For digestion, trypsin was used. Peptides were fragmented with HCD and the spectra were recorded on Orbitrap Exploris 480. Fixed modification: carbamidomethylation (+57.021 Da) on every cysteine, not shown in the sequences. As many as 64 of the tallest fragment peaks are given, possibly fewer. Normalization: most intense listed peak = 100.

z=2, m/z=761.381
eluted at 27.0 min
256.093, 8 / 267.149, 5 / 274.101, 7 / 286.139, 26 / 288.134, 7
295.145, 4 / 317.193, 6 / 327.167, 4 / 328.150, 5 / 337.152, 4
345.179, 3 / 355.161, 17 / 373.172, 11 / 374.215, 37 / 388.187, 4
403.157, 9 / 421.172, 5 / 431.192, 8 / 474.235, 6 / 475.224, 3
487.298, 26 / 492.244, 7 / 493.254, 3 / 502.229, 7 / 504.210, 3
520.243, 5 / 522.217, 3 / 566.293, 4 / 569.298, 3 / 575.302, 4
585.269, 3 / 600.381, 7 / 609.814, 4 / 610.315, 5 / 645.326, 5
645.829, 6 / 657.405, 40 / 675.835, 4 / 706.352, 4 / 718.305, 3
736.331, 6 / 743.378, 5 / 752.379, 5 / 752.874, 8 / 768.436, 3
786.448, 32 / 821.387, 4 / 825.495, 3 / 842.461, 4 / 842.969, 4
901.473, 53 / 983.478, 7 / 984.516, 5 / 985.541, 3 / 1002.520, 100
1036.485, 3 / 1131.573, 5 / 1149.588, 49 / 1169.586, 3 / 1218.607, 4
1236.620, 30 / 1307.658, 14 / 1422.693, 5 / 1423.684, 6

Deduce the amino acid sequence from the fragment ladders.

The precursor ion (m/z 761.381, charge 2+) has a neutral mass of 1520.747 Da.

y ions: C-terminus first, starting mass water plus a proton (19.018):
y? 317.193: +298.175 = residues left unassigned
y? 374.215: +57.022 = G
y? 487.298: +113.083 = L/I
y? 600.381: +113.083 = L/I
y? 657.405: +57.024 = G
y? 786.448: +129.043 = E
y? 901.473: +115.025 = D
y? 1002.520: +101.047 = T
y? 1149.588: +147.068 = F
y? 1236.620: +87.032 = S
y? 1307.658: +71.038 = A
y? 1422.693: +115.035 = D
Taking the last y ion from MH+ leaves 99.06 = V

b ladder (N-terminus first), start = proton (1.007):
b? 286.139: +285.132 = perhaps E + R, or V + W (order unknown)
b? 373.172: +87.033 = S
b? 520.243: +147.071 = F

What the steps support is VDASFTDEGLLG<298.175>; they leave the rest open. Leu and Ile weigh the same, so both are written L.

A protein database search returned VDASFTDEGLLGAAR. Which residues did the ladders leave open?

298.175: AAR, 298.175 by calculation
The peptide's calculated mass is 1520.747 Da.

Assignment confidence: 99%
Fragment assignments: int DAS-18 (256.09), int DAS (274.10), b3 (286.14), y3 (317.19), a4 (345.18), b4-18 (355.16), b4 (373.17), y4 (374.22), int DASF (421.17), y5 (487.30), a5 (492.24), y10-17^2+ (493.25), b5-18 (502.23), b5 (520.24), y11-18^2+ (566.29), y11^2+ (575.30), y6 (600.38), y12-18^2+ (609.81), y12-18^2+ 13C (610.32), y13-18^2+ (645.33), y13-18^2+ 13C (645.83), y7 (657.41), b7-18 (718.31), parent-18^2+ (752.38), parent-17^2+ (752.87), y8-18 (768.44), y8 (786.45), y9 (901.47), y10-18 (984.52), y10 (1002.52), y11-18 (1131.57), y11 (1149.59), y12-18 (1218.61), y12 (1236.62), y13 (1307.66), y14 (1422.69), y14 13C (1423.68)